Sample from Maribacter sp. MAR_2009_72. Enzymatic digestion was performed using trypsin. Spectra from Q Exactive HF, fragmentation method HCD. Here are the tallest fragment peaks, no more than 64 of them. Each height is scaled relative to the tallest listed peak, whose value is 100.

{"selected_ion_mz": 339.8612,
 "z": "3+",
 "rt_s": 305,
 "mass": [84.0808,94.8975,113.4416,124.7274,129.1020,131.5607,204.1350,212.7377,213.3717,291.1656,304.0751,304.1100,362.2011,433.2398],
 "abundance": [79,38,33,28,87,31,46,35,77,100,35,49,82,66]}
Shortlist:
* KIQQSAASGK 90%
Molecular formula: C42H76N14O15
Calculated mass: 1016.5615 Da
Precursor mass error: +0.3 ppm
Bond coverage: 4 of 9
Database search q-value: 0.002
Precursor neutral mass: 1016.562 Da
Order not fixed by the main ion series: K1-S5, G9-K10
Ion assignments:
- imm K-NH3, 84.0808
- y1-H2O, 129.1020
- y2, 204.1350
- y3, 291.1656
- y4, 362.2011
- y5, 433.2398